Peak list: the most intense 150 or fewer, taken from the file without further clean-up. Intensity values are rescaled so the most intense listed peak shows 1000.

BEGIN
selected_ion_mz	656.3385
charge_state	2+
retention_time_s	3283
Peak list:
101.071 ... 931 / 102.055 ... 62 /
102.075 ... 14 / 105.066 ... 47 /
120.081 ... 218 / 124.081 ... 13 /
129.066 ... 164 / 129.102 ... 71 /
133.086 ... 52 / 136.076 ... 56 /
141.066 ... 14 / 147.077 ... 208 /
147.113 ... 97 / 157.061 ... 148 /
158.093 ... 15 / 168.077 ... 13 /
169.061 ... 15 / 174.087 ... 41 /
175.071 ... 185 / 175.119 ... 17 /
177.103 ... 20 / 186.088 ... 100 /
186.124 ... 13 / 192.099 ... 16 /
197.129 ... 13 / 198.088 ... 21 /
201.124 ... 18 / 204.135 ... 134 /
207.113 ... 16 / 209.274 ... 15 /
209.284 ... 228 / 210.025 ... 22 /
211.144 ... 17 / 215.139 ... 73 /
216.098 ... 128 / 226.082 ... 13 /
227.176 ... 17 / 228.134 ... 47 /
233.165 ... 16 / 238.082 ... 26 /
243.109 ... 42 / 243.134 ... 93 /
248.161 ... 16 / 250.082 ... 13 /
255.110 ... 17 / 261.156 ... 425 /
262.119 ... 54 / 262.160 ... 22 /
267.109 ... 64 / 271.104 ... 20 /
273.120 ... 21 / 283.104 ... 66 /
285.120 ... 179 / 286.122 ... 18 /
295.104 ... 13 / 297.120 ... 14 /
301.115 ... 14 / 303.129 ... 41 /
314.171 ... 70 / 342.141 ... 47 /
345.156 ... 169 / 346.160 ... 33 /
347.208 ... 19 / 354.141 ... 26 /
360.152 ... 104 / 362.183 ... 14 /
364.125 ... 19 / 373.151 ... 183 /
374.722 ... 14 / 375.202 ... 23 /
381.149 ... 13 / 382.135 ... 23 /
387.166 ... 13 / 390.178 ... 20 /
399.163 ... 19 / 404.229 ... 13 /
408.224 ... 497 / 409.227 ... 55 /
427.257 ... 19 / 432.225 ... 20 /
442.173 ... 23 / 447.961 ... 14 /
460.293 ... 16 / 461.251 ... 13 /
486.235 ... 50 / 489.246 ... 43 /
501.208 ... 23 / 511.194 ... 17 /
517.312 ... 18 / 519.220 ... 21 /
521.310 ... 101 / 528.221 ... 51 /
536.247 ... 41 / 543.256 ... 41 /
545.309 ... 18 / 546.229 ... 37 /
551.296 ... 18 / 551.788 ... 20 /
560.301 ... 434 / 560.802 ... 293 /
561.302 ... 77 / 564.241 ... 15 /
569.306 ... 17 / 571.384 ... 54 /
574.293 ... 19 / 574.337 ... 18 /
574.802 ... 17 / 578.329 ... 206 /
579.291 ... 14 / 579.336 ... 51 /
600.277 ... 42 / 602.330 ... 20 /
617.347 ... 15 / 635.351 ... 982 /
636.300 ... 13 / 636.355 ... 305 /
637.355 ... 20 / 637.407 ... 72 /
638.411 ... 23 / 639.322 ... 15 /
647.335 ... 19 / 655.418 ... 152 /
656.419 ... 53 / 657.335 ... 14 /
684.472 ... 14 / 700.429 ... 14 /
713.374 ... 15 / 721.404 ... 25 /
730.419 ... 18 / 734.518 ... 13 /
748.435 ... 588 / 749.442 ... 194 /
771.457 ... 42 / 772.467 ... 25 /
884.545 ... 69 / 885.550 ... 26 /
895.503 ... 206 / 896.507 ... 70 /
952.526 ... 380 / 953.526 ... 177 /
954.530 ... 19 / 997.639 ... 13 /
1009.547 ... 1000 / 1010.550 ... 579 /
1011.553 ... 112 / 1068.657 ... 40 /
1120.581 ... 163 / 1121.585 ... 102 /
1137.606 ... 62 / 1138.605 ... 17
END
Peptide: SSQGGFLGGLFGGK [99%]
Mods: none
Explained intensity: 70%
Cleavages seen: 12 of 13
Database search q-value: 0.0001
Protein match: Sll1384 protein (sll1384, P74157)
Residues: 299-312
Neutral mass: 1310.662 Da
Order taken from the database: none
Explained peaks: immonium Q = 101.071, immonium Q 13C = 102.075, immonium F = 120.081, y1-H2O = 129.102, a2 = 147.077, y1 = 147.113, b2-H2O = 157.061, QG-CO internal = 158.093, b2 = 175.071, QG internal = 186.088, y2-H2O = 186.124, SQ-H2O internal = 198.088, y2 = 204.135, SQ internal = 216.098, LGG internal = 228.134, QGG internal = 243.109, SQG-H2O internal = 255.110, y3 = 261.156, GGF internal = 262.119, y3 13C = 262.160, SQG internal = 273.120, b3-H2O = 285.120, b3-H2O 13C = 286.122, b3 = 303.129, b4-H2O = 342.141, b4 = 360.152, y8++ = 374.722, GGFL internal = 375.202, QGGF internal = 390.178, b5-H2O = 399.163, y4 = 408.224, y4 13C = 409.227, y5 = 521.310, a6 = 536.247, b6-H2O = 546.229, b6 = 564.241, y12++ = 569.306, y6 = 578.329, y6 13C = 579.336, y7 = 635.351, y7 13C = 636.355, y7 13C2 = 637.355, precursor-H2O++ = 647.335, y8 = 748.435, y8 13C = 749.442, y9 = 895.503, y9 13C = 896.507, y10 = 952.526, y10 13C = 953.526, y10 13C2 = 954.530, y11 = 1009.547, y11 13C = 1010.550, y11 13C2 = 1011.553, y12-NH3 = 1120.581, y12-NH3 13C = 1121.585, y12 = 1137.606, y12 13C = 1138.605
Apparently also in the isolation window: LEALLAEPLLTK, 2+, precursor 655.90. Ions: b2 = 243.134, y2 = 248.161, b3 = 314.171, b4 = 427.257, y5 = 571.384, y6 = 700.429, y7 = 771.457, y8 = 884.545

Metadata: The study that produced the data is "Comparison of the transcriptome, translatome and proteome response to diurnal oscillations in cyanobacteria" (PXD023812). Derived from Synechocystis sp. PCC 6803 substr. GT-I. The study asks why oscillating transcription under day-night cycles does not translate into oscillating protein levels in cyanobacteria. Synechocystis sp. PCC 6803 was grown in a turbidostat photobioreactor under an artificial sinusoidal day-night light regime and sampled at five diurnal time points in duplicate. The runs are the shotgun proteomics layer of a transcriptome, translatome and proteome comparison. The sample: strain: PCC 6803 substrain GT-I; material: cells; medium: BG-11; setting: turbidostat photobioreactor, artificial day-night light regime, 7% CO2. Digestion was done with trypsin. Mass spectrometer Q Exactive HF, fragmentation HCD.